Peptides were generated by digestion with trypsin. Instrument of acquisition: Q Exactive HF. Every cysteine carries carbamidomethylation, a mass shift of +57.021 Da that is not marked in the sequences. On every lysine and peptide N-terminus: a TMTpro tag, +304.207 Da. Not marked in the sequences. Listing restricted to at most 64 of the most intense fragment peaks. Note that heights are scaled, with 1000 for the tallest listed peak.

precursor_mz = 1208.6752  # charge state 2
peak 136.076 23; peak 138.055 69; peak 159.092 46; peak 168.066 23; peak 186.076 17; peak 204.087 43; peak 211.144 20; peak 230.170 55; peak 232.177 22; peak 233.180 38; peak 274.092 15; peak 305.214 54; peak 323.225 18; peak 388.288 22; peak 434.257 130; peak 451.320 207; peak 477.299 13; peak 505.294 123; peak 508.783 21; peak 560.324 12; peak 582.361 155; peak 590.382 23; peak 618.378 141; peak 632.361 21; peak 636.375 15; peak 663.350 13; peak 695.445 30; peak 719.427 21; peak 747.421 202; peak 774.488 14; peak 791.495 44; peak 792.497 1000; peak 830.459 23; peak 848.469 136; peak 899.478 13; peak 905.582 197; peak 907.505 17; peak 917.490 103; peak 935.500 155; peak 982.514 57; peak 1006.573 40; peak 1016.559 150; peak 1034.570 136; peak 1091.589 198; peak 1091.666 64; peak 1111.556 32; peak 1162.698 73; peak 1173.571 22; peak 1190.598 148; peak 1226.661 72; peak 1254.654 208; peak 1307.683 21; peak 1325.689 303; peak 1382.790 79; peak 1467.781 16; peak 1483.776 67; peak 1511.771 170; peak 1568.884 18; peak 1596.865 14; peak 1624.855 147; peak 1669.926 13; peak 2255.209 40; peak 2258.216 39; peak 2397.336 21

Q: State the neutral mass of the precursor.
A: Mass (neutral) 2415.336 Da, computed as (m/z − 1.00728) × 2.

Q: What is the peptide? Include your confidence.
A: EALETSVGYAWLPLMK, probability 99%

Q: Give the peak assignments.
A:
792.497: y4
1325.689: b10
1254.654: b9
451.320: y1
747.421: b4
1091.589: b8
905.582: y5
1511.771: b11
935.500: b6
582.361: y2
1016.559: b7-H2O
1624.855: b12
618.378: b3
848.469: b5
1034.570: b7
434.257: b1
505.294: b2
917.490: b6-H2O
1382.790: y9
1162.698: y7
1226.661: a9
1483.776: a11
1091.666: y6
305.214: whole tag
159.092: immonium W
1006.573: a7
695.445: y3
830.459: b5-H2O
136.076: immonium Y
590.382: a3
719.427: a4
1307.683: b10-H2O
211.144: int(LP)
1568.884: y11
907.505: a6
1596.865: a12
774.488: y4-H2O
1669.926: y12
477.299: a2

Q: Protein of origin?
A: Dedicator of cytokinesis 10 (Dock10, A0ABK0KZN9), residues 794 to 809.

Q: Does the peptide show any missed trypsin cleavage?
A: There are none.

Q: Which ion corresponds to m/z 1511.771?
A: The ion b11 accounts for m/z 1511.771: the first 11 residues (EALETSVGYAW), charge 1+.